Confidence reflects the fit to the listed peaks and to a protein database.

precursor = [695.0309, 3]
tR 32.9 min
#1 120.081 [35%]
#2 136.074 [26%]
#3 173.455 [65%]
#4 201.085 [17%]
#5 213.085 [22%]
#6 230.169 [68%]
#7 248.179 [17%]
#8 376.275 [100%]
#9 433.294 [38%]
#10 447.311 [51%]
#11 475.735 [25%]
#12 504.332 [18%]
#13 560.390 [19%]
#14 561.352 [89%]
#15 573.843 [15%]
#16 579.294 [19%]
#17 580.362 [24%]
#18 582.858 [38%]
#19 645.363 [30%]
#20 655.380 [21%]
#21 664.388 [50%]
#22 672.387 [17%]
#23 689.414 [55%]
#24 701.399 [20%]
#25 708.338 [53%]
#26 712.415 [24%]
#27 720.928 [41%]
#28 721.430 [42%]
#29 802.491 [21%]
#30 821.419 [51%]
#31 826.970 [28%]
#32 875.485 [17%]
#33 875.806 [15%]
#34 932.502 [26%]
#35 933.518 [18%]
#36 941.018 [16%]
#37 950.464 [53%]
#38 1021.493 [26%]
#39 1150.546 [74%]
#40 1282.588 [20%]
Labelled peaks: 376.275 [y1], 504.332 [y2], 561.352 [y3], 689.414 [y4], 802.491 [y5], 579.294 [b3], 708.338 [b4], 821.419 [b5], 950.464 [b6], 1021.493 [b7], 1150.546 [b8], 672.387 [y4-NH3], 201.085 [int. EA], 120.081 [immonium F], 230.169 [cleaved tag]
Call: [+229.1629]-SFDELEAEMLQGQK[+229.1629]
Chance of being right: 99%
Lower-ranked matches: none close
Modified residues: a TMT 6/10/11-plex tag on the N-terminus and a TMT 6/10/11-plex tag on K14
Molecular formula: C85[13C]8H149N19[15N]2O30S
Bonds covered: 11 of 13
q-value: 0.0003
Neutral mass: 2082.071 Da

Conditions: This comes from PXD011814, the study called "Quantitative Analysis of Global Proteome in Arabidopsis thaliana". The analysed material came from Arabidopsis thaliana. Liquid nitrogen grinding, urea lysis, TCA precipitation, trypsin digestion, TMT 6-plex labelling, high pH RP-HPLC into 18 fractions, nanoLC-MS/MS on Q Exactive with EASY-nLC 1000. Conditions of this sample: material: seedling. Protease used: trypsin. The instrument was Q Exactive, and the fragmentation method was HCD.